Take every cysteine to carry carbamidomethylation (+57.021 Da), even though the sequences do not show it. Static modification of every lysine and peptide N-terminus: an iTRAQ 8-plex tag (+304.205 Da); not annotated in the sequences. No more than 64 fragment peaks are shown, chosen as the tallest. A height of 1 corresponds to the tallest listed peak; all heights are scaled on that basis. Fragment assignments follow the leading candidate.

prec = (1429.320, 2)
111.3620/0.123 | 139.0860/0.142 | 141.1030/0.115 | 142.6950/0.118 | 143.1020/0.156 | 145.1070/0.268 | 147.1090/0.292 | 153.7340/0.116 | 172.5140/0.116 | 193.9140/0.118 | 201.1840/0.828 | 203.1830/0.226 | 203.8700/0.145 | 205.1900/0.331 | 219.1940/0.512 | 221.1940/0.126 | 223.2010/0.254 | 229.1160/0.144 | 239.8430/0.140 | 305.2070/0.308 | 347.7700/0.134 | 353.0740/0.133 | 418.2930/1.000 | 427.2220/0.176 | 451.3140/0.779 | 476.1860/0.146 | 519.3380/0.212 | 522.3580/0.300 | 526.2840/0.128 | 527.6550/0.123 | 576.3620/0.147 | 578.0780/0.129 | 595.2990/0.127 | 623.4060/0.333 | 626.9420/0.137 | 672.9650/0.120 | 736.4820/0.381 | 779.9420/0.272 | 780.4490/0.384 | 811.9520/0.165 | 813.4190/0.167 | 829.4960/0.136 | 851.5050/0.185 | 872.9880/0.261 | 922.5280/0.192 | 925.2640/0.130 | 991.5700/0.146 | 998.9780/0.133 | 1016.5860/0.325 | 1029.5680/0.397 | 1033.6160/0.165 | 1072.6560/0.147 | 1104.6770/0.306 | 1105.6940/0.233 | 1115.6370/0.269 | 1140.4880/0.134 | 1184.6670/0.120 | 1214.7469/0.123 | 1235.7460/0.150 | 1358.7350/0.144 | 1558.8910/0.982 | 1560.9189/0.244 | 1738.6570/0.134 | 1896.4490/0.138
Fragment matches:
451.3140  y1
522.3580  y2
623.4060  y3
736.4820  y4
851.5050  y5
1235.7460  y9
418.2930  b1
519.3380  b2
576.3620  b3
811.9520  b12^2
526.2840  int. PTIDV
Candidates: {"ITGM[+15.9949]AFRVPTIDVSVVDLTAK": "good, 90%"}
Calculated monoisotopic mass: 2856.6244 Da
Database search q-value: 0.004
Source protein: Glyceraldehyde-3-phosphate dehydrogenase (GapC1, Q9M7R4)
Organism: Phaeodactylum tricornutum
Order not shown by the fragments: M4-D12, V13-V16

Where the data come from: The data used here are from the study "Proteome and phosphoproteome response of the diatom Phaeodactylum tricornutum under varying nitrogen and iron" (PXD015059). Taxonomy: Phaeodactylum tricornutum. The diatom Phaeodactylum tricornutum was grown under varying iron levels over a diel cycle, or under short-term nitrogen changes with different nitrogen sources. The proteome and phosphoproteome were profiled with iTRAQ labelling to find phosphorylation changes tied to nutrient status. Experimental condition: material: cells. The proteins were cleaved with trypsin. What were the spectra measured on? LTQ Orbitrap Velos.